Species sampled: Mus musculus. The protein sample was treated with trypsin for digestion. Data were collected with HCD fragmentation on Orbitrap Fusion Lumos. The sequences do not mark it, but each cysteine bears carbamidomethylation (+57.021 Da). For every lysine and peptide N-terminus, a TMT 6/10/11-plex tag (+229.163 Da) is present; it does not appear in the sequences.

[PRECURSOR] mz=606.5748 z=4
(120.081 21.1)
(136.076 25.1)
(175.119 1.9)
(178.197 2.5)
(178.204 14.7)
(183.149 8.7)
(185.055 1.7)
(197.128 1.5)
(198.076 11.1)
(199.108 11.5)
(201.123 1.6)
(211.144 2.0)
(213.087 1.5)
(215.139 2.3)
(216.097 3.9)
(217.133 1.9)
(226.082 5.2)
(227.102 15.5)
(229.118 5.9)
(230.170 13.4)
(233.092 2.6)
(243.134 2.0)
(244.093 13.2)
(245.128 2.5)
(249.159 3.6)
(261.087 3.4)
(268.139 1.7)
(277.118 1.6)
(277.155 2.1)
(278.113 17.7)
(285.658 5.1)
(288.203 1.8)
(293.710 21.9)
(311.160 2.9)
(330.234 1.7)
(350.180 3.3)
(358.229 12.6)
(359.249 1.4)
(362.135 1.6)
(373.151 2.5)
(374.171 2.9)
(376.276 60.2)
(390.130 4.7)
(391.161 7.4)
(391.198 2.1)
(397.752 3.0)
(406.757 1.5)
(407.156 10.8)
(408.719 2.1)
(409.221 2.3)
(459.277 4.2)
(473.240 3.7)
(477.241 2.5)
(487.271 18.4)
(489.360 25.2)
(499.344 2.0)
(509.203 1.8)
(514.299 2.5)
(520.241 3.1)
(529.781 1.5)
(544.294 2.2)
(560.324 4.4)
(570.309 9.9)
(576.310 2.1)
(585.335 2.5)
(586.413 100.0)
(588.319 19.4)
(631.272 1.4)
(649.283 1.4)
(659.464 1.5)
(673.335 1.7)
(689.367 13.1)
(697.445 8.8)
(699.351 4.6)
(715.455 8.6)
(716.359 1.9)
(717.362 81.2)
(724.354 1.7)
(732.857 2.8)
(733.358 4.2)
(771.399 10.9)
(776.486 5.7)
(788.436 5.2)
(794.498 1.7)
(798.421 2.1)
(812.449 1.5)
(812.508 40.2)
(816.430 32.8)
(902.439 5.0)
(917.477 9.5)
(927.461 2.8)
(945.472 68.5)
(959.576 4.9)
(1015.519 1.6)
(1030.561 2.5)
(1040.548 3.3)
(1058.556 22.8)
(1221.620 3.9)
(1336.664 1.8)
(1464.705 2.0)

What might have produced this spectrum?
#1 QETEVELYNEFPEPIK | almost certain, 99%

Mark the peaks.
  376.28 y1
  489.36 y2
  586.41 y3
  293.71 y3^2
  715.46 y4
  812.51 y5
  406.76 y5^2
  959.58 y6
  358.23 b1
  487.27 b2
  588.32 b3
  717.36 b4
  816.43 b5
  945.47 b6
  1058.56 b7
  1221.62 b8
  1464.71 b10
  359.25 y1-NH3
  697.45 y4-H2O
  794.50 y5-H2O
  397.75 y5-H2O^2
  570.31 b3-H2O
  699.35 b4-H2O
  798.42 b5-H2O
  927.46 b6-H2O
  1040.55 b7-H2O
  330.23 a1
  459.28 a2
  560.32 a3
  689.37 a4
  788.44 a5
  917.48 a6
  1030.56 a7
  183.15 int(PI-CO)
  199.11 int(PE-CO)
  201.12 int(EV-CO)
  211.14 int(PI)
  215.14 int(EL-CO)
  216.10 int(NE-CO)
  217.13 int(FP-CO)
  226.08 int(NE-H2O)
  227.10 int(PE)
  229.12 int(EV)
  243.13 int(EL)
  244.09 int(NE)
  245.13 int(FP)
  249.16 int(LY-CO)
  277.12 int(EF)
  277.16 int(LY)
  278.11 int(YN)
  373.15 int(NEF-H2O)
  374.17 int(EFP)
  391.16 int(NEF)
  391.20 int(LYN)
  407.16 int(YNE)
  520.24 int(ELYN)
  120.08 imm(F)
  136.08 imm(Y)
  230.17 tag ion